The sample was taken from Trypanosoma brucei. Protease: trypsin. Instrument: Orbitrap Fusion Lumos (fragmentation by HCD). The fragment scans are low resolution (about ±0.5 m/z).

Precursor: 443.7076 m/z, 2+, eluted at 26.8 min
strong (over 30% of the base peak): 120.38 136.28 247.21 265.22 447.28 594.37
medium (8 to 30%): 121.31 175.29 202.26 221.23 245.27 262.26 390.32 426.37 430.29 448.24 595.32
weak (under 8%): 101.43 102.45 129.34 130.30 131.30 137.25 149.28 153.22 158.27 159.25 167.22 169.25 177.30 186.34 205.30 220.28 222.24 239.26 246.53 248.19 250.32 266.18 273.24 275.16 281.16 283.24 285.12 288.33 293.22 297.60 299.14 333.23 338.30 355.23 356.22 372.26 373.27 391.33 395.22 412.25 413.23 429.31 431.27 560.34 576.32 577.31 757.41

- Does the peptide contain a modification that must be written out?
  No modifications to list.

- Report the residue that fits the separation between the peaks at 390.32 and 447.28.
  That is a gap of 56.96, so it matches glycine (G) (residue mass 57.02).

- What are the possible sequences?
  EYFGQSR
Conf.: 0.99
Other contenders: none

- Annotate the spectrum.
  [(175.29, "y1+"), (262.26, "y2+"), (390.32, "y3+"), (447.28, "y4+"), (594.37, "y5+"), (757.41, "y6+"), (293.22, "b2+"), (158.27, "y1-NH3+"), (245.27, "y2-NH3+"), (372.26, "y3-H2O+"), (373.27, "y3-NH3+"), (429.31, "y4-H2O+"), (430.29, "y4-NH3+"), (576.32, "y5-H2O+"), (275.16, "b2-H2O+"), (265.22, "a2+"), (412.25, "a3+"), (120.38, "F immonium"), (136.28, "Y immonium"), (391.33, "y3+ 13C"), (431.27, "y4-NH3+ 13C"), (448.24, "y4+ 13C"), (595.32, "y5+ 13C")]